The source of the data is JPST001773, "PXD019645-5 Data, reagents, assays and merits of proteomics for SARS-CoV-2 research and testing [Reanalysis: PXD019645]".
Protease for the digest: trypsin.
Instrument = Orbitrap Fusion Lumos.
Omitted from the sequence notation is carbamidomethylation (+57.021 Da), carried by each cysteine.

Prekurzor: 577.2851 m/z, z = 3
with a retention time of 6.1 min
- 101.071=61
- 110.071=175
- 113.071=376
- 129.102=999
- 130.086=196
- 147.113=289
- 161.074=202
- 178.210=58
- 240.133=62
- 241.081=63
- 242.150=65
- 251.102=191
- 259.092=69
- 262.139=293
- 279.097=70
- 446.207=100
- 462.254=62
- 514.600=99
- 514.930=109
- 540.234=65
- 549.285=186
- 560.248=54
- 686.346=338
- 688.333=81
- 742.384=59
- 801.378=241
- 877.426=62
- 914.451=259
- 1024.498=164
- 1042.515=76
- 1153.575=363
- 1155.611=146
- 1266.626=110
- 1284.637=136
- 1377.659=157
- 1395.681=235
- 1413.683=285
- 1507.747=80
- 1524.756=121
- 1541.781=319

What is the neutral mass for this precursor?
1728.833 Da, the result of (m/z minus 1.00728) times 3.

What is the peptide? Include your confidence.
GMKEELQLDHSTVDK - confident, 99%

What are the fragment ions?
| m/z | ion |
|---|---|
| 147.11 | y1 |
| 262.14 | y2 |
| 462.25 | y4 |
| 549.29 | y5 |
| 686.35 | y6 |
| 801.38 | y7 |
| 914.45 | y8 |
| 1042.52 | y9 |
| 1284.64 | y11 |
| 1413.68 | y12 |
| 1541.78 | y13 |
| 514.60 | y13+++ |
| 446.21 | b4 |
| 688.33 | b6 |
| 129.10 | y1-H2O |
| 130.09 | y1-NH3 |
| 1024.50 | y9-H2O |
| 1266.63 | y11-H2O |
| 1395.68 | y12-H2O |
| 1524.76 | y13-NH3 |
| 161.07 | a2 |
| 241.08 | int(EE-H2O) |
| 242.15 | int(LQ) |
| 259.09 | int(EE) |
| 101.07 | imm Q |
| 110.07 | imm H |
| 514.93 | y13+++ isotope |